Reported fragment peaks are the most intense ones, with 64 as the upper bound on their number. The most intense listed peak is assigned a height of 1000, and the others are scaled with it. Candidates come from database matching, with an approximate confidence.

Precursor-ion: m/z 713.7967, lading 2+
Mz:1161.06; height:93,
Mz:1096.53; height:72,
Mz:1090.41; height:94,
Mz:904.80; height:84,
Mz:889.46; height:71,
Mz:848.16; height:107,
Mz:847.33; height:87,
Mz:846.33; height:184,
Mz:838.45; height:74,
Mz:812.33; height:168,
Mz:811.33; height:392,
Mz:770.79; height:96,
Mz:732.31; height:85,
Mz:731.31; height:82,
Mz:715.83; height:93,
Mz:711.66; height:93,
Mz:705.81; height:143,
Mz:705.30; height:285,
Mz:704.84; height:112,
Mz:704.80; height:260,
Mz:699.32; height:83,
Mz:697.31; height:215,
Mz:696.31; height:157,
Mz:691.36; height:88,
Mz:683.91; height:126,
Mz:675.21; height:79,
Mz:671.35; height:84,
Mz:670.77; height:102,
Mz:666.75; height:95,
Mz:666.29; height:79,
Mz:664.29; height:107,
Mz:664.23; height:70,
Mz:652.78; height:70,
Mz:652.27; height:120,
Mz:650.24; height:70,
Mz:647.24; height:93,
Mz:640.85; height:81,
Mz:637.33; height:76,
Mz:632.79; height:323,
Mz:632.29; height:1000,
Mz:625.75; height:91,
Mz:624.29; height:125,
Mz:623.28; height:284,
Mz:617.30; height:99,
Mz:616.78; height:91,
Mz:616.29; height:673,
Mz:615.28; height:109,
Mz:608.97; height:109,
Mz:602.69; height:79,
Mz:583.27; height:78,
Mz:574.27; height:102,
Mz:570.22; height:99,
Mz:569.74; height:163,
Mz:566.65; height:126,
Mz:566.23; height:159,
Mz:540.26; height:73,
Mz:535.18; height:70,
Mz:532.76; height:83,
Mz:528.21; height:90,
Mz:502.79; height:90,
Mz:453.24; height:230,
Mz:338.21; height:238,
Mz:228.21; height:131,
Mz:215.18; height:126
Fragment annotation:
338.21	y2
453.24	y3
583.27	y8^2+
616.29	y4
696.31	b6
704.80	p-H2O^2+
731.31	y5
811.33	b7
812.33	b7 M+1
846.33	y6
847.33	y6 M+1
Putative peptide: SSSRYDDYDRY
Estimated confidence: high, 99%
Modified residues: none; Formula: C60H83N17O24; Intensity explained: 27%; Bonds covered: 6 of 10; From protein: Serine/arginine-rich splicing factor 10 (SRSF10, O75494); Protein's organism: Homo sapiens; Observed mass: 1425.579 Da; Stretches of unproven order: R4-Y5, R10-Y11

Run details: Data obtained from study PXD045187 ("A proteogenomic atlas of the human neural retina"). Sample from Homo sapiens. Conditions of this sample: material: neural retina; clinical group: healthy (no visual impairment). Protease: chymotrypsin. Instrument = timsTOF Pro 2. The fragment scans are low resolution (about ±0.5 m/z).